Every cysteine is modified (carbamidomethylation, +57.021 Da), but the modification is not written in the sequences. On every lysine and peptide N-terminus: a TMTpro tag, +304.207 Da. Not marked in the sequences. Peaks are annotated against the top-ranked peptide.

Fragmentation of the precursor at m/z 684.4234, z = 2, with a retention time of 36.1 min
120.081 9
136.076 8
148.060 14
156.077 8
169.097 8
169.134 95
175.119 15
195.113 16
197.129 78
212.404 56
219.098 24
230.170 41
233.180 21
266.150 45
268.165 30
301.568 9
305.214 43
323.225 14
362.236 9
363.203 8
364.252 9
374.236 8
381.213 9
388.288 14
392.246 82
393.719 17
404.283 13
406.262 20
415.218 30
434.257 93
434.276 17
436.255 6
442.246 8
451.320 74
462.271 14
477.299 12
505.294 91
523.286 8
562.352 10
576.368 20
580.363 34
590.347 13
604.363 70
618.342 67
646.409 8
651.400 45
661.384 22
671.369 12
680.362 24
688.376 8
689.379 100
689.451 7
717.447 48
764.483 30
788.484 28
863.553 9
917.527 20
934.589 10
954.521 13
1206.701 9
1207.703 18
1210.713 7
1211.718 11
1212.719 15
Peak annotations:
m/z 451.320: y1 +K
m/z 580.363: y2 +E
m/z 651.400: y3 +A
m/z 764.483: y4 +L
m/z 863.553: y5 +V
m/z 934.589: y6 +A
m/z 434.257: b1 +E
m/z 505.294: b2 +A
m/z 604.363: b3 +V
m/z 717.447: b4 +L
m/z 788.484: b5 +A
m/z 917.527: b6 +E
m/z 562.352: y2-H2O
m/z 374.236: y4-NH3++
m/z 406.262: a1
m/z 477.299: a2
m/z 576.368: a3
m/z 689.451: a4
m/z 305.214: intact tag
Candidate: EAVLAEK
Chance of being right: 99%
Close rivals: none in contention
Modifications: only the fixed ones; Calculated mass: 1366.8317 Da; Explained intensity: 39%; Bonds covered: 6 of 6; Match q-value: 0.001; Order not shown by the fragments: none

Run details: The sample was prepared from Rattus norvegicus. The protease here was trypsin. MS instrument: Orbitrap Fusion | fragmentation: HCD.